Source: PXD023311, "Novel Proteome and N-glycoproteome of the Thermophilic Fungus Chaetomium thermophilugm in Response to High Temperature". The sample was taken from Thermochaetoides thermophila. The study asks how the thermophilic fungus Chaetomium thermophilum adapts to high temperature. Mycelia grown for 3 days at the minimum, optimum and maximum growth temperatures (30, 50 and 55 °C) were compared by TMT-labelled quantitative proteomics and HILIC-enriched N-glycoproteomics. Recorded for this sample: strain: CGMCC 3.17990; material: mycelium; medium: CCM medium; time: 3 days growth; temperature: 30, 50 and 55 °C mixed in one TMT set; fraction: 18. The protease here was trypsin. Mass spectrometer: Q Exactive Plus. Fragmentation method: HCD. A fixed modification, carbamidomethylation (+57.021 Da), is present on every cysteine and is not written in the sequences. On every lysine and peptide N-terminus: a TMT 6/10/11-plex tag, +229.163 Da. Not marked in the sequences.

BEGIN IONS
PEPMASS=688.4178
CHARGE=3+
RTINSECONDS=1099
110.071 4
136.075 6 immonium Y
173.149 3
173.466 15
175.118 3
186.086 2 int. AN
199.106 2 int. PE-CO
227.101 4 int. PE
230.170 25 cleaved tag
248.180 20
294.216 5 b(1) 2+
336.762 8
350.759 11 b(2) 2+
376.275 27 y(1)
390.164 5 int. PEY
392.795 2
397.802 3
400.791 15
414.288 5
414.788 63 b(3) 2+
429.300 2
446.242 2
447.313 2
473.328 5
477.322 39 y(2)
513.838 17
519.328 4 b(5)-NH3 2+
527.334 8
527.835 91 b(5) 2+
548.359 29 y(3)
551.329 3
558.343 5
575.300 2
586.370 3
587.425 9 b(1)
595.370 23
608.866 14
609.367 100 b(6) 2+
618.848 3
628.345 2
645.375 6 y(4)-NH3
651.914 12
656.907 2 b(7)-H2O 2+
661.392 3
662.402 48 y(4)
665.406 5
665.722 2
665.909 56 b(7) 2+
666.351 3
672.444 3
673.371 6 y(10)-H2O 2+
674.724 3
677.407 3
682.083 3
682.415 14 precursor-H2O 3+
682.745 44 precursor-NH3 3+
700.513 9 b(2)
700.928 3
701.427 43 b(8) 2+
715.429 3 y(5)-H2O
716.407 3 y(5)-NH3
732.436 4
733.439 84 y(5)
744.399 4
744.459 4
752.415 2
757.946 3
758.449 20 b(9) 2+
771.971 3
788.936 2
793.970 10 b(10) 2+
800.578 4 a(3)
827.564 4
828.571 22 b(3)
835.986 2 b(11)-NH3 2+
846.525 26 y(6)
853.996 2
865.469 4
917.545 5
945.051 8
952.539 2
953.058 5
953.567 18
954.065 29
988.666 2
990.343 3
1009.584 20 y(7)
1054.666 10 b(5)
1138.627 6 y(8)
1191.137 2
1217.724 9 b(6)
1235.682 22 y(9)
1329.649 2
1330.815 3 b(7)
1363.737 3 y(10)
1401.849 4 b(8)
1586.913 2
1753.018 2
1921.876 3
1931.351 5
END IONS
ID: KIQPEYIANATK (0.99)
Modifications: only the fixed ones; Molecular formula: C86[13C]12H162N19[15N]3O25; Theoretical neutral mass: 2062.2395 Da; Cleavages seen: 11 of 11; Neutral mass: 2062.232 Da; Residues whose order the peaks leave open: none